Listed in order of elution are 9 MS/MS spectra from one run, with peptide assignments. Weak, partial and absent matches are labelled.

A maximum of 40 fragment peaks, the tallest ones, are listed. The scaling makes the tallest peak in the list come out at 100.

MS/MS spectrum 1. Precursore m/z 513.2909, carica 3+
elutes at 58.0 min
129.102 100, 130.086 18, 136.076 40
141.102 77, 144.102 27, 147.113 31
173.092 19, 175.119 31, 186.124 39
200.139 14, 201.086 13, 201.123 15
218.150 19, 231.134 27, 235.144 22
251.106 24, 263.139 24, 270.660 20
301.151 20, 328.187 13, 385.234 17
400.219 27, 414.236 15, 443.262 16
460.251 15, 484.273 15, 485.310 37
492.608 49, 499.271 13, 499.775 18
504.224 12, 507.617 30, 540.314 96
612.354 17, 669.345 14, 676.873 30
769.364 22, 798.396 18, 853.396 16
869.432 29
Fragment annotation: y_1 +K (147.113); y_2 +A (218.150); y_4 +PQ (443.262); y_5 +P (540.314); y_5²⁺ (270.660); y_7 +EE (798.396); y_8 +A (869.432); y_9²⁺ +K (499.271); y_11²⁺ +IL (612.354); y_12²⁺ +E (676.873); b_1 +(+57.02)-K (186.124); b_8²⁺ (499.775); y_1-H2O (129.102); y_1-NH3 (130.086); y_2-H2O (200.139); y_2-NH3 (201.123); precursor-NH3³⁺ (507.617)
Sequence: (+57.02)-KEILKAEEPPQAK
Match confidence: tentative
Could also be: K(+57.02)EILKAEEPPQAK - tentative
The site of the modification is ambiguous.

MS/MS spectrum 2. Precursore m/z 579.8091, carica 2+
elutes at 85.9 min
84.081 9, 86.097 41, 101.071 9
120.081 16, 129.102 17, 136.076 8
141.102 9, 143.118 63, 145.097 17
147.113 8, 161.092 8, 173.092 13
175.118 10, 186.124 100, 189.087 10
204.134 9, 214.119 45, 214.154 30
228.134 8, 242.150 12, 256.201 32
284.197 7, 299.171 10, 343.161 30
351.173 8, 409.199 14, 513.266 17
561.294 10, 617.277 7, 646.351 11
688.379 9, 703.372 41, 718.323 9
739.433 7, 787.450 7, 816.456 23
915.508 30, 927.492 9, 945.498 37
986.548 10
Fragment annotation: y_1 +K (147.113); y_2 +G (204.134); y_8 (646.351); y_9 +G (703.372); y_10 +L (816.456); y_11 +E (945.498); b_2 +(+57.02)-GV (214.119); b_3 +E (343.161); b_5 +LG (513.266); y_1-H2O (129.102); y_11-H2O (927.492); a_2 (186.124); int. GLG (228.134); int. AGL (242.150); int. GAGL (299.171); imm. K-NH3 (84.081); imm. L/I (86.097)
Sequence: (+57.02)-GVELGSGGAGLGK
Match confidence: leaning
Could also be: none in contention

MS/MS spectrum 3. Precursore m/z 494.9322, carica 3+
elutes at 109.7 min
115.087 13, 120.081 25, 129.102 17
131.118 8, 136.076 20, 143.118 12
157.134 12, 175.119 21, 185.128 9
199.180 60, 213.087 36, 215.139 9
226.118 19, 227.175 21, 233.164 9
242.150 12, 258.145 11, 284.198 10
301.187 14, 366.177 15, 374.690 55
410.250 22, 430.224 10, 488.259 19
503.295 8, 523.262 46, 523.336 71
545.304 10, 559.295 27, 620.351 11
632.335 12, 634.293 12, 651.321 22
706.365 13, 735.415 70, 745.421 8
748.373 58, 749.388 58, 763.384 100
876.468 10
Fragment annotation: y_1 +R (175.119); y_4 +FNS (523.262); y_5 +Q (651.321); y_6 +P (748.373); y_6²⁺ (374.690); b_3 +(+57.02)-RPV (410.250); b_4 +L (523.336); b_6 +PD (735.415); y_5-NH3 (634.293); y_6-NH3²⁺ (366.177); int. PD (213.087); int. PQ (226.118); imm. F (120.081)
Sequence: (+57.02)-RPVLPDPQFNSR
Match confidence: leaning
Could also be: none in contention

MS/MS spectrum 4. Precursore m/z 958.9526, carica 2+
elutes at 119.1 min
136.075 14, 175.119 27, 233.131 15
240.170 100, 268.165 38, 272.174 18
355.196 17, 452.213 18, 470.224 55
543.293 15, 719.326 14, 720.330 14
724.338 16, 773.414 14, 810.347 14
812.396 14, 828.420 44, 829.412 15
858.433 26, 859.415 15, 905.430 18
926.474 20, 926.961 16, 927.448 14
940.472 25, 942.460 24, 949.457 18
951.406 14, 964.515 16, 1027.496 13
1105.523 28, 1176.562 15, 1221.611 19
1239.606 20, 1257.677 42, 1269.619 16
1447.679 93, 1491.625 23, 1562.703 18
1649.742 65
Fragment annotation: y_1 +R (175.119); y_7 (828.420); y_8 +N (942.460); y_9 +Y (1105.523); y_10 +A (1176.562); y_13 +PSS (1447.679); y_13²⁺ (724.338); y_14 +D (1562.703); y_15 +S (1649.742); b_2 +(+57.02)-PI (268.165); b_3 +S (355.196); b_4 +D (470.224); b_4-H2O (452.213); a_2 (240.170); imm. Y (136.075)
Sequence: (+57.02)-PISDPSSAYNPDEQLAR
Match confidence: leaning
Could also be: none in contention

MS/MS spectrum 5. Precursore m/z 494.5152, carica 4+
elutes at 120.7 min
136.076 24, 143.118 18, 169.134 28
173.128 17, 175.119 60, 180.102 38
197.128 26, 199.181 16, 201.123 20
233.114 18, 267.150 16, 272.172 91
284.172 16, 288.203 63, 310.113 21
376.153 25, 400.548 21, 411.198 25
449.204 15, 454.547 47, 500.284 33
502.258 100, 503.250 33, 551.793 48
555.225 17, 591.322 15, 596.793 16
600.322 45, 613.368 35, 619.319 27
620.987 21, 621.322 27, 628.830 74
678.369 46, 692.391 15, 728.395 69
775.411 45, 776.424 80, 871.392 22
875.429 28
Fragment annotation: y_1 +R (175.119); y_8²⁺ (502.258); y_9²⁺ +V (551.793); y_10²⁺ +P (600.322); y_10³⁺ (400.548); y_11²⁺ +G (628.830); y_12²⁺ +V (678.369); y_14²⁺ +PV (776.424); y_17³⁺ +GDH (620.987); b_6 (619.319); b_8 +VG (775.411); a_2 (143.118); a_6 (591.322); int. PV-CO (169.134); int. PV (197.128); int. GDH (310.113); y_17³⁺ 13C (621.322)
Sequence: LGDHPVVGPVGMQELNRR isolated at M+1
Match confidence: fairly confident
Could also be: none in contention

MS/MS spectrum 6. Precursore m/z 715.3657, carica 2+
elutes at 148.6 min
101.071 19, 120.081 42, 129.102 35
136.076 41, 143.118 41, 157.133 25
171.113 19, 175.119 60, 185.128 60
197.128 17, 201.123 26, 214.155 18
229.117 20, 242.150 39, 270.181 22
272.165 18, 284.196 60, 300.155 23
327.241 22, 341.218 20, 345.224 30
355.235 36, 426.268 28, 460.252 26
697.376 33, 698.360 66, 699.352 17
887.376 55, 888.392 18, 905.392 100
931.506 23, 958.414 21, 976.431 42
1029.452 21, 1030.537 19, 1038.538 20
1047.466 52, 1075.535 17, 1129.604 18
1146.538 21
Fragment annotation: y_1 +R (175.119); y_7 (905.392); y_8 +A (976.431); y_9 +A (1047.466); y_10 +V (1146.538); b_2 +LA (185.128); b_3 +V (284.196); y_7-H2O (887.376); y_8-H2O (958.414); y_9-H2O (1029.452); a_2 (157.133); int. AV-CO (143.118); int. AV (171.113); int. VAA (242.150); int. AVV (270.181); int. AVVA (341.218); imm. F (120.081)
Sequence: LAVVAAPFDHM(+31.99)AR
Match confidence: leaning
Could also be: none in contention

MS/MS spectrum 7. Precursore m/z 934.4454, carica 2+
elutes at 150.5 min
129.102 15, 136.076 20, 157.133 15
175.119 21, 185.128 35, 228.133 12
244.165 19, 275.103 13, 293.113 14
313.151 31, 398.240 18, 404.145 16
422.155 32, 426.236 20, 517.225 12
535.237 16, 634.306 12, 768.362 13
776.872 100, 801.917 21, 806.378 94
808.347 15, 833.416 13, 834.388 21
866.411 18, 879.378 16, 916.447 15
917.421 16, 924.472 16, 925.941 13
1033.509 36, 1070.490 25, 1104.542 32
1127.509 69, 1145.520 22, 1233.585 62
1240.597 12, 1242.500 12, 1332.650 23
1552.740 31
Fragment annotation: y_1 +R (175.119); y_7 (806.378); y_9 +VQ (1033.509); y_10 +A (1104.542); y_11 +E (1233.585); y_12 +V (1332.650); b_2 +EY (293.113); b_3 +E (422.155); b_4 +L (535.237); b_5 +V (634.306); b_7 +EA (834.388); b_2-H2O (275.103); b_3-H2O (404.145); b_4-H2O (517.225); int. VQ (228.133); imm. Y (136.076)
Sequence: EYELVEAVQPENAYGR isolated at M+1
Match confidence: confident
Could also be: none in contention

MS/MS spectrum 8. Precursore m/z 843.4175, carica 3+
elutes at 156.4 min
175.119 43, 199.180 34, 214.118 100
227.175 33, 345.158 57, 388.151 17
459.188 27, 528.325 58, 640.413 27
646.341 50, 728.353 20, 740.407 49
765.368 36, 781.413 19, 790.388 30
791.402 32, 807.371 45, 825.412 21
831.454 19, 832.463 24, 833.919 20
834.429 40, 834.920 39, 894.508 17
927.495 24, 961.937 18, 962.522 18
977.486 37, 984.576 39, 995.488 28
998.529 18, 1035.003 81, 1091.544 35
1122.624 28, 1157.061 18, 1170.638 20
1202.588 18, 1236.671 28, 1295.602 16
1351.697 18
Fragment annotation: y_1 +R (175.119); y_4 +PQK (528.325); y_6 +PD (740.407); y_10 (1122.624); y_11 +N (1236.671); y_12 +D (1351.697); y_14²⁺ +MV (791.402); y_18²⁺ (977.486); y_19²⁺ +D (1035.003); y_20²⁺ +I (1091.544); y_21²⁺ +M (1157.061); b_2 +VN (214.118); b_3 +M (345.158)
Sequence: VNMIDGSEVMVDNPATLPDPQKR isolated at M+2
Match confidence: confident
Could also be: none in contention

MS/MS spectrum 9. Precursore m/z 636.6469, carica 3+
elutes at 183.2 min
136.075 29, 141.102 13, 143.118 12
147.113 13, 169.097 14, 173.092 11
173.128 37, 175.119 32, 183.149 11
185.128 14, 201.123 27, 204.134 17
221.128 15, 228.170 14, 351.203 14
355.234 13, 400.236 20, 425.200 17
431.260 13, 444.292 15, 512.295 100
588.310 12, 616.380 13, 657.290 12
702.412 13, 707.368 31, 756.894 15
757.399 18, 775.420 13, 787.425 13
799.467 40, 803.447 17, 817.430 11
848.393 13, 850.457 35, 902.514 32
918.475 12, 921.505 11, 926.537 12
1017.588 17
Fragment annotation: y_1 +R (175.119); y_5 (588.310); y_7 +EM (848.393); imm. Y (136.075)
Sequence: YGIHPSYIQEMINDAR isolated at M+1
Match confidence: tentative
Could also be: TAALYRGNAGM(+15.99)TPPTDAAI isolated at M+1 - doubtful
More than one peptide fits the precursor and some of the fragments.

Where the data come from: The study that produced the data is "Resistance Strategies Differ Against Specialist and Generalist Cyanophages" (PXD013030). Experimental condition: organism: Synechococcus; treatment: uninfected. Digest: trypsin. Note that the data were acquired on Q Exactive with HCD fragmentation.